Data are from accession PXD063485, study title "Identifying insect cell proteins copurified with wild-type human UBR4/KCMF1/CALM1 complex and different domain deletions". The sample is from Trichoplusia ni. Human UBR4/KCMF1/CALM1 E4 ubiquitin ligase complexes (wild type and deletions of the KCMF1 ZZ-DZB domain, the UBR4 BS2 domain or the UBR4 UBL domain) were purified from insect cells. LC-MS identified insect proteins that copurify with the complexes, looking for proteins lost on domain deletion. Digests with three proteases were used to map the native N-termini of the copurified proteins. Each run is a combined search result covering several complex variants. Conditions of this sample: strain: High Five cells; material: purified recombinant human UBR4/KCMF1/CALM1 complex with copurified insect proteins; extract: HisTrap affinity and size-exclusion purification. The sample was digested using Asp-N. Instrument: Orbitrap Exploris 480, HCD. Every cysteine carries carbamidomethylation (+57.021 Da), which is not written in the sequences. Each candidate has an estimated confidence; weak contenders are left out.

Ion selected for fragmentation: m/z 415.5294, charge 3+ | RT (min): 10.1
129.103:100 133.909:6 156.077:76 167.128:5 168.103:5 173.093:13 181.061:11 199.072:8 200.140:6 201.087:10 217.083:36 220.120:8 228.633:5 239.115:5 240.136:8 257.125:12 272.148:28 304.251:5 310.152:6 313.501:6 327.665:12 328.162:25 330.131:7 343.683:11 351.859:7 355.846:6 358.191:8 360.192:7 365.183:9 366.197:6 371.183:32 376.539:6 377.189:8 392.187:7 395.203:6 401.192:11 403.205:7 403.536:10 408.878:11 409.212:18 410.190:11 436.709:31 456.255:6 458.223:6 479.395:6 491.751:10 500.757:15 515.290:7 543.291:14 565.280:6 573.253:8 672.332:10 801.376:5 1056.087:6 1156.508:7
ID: DEKAEESKATH
P(correct): 99%
Competing matches: nothing close
Bond coverage: 10 of 10 | From protein: THO complex subunit 7 homolog (LOC113505851, A0A7E5WUH8) | Protein's organism: Trichoplusia ni | Observed mass: 1243.566 Da | Stretches of unproven order: none
Assigned peaks:
156.077,y1
257.125,y2
328.162,y3
456.255,y4
228.633,y4++
543.291,y5
272.148,y5++
672.332,y6
801.376,y7
401.192,y7++
436.709,y8++
500.757,y9++
565.280,y10++
377.189,y10+++
573.253,b5
239.115,y2-H2O
310.152,y3-H2O
220.120,y4-NH3++
327.665,y6-H2O++
392.187,y7-H2O++
491.751,y9-H2O++
217.083,a2
173.093,internal AT
200.140,internal KA
201.087,internal AE
330.131,internal AEE
458.223,internal EKAE